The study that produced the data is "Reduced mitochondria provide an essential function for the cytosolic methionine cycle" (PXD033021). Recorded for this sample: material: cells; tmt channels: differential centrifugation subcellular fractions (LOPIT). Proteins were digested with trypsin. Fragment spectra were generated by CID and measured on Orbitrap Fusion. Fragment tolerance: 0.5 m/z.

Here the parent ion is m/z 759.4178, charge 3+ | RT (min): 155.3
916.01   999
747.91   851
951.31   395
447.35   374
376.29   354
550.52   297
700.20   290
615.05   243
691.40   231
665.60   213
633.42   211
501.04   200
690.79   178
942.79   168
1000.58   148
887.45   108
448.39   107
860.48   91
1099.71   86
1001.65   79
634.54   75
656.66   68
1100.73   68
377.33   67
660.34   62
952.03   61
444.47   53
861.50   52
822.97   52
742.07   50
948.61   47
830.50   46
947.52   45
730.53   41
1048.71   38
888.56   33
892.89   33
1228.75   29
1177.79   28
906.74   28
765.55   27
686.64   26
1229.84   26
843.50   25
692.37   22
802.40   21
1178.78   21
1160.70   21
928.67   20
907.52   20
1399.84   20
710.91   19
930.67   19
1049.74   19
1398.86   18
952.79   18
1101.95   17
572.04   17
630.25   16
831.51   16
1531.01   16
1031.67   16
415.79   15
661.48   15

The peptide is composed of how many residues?
Length: 17 residues.

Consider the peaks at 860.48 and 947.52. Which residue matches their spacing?
The difference is 87.04, which corresponds to serine (S), residue mass 87.03.

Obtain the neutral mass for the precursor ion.
Mass (neutral) 2275.232 Da, computed as (m/z − 1.00728) × 3.

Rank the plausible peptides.
(+229.16)-MSPDVAGLVETSINWAK(+229.16), 99%

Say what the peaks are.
{"376.29": "y1", "377.33": "y1 iso1", "447.35": "y2", "448.39": "y2 iso1", "501.04": "b8 2+", "550.52": "b9 2+", "615.05": "b10 2+", "633.42": "y3", "634.54": "y3 iso1", "660.34": "b4", "661.48": "b4 iso1", "665.60": "b11 2+", "700.20": "b12-H2O 2+", "730.53": "y4-NH3", "765.55": "b13 2+", "830.50": "b6", "831.51": "b6 iso1", "843.50": "y5-NH3", "860.48": "y5", "861.50": "y5 iso1", "887.45": "b7", "888.56": "b7 iso1", "947.52": "y6", "951.31": "b16 2+", "1000.58": "b8", "1001.65": "b8 iso1", "1048.71": "y7", "1049.74": "y7 iso1", "1099.71": "b9", "1100.73": "b9 iso1", "1160.70": "y8-NH3", "1177.79": "y8", "1178.78": "y8 iso1", "1228.75": "b10", "1229.84": "b10 iso1"}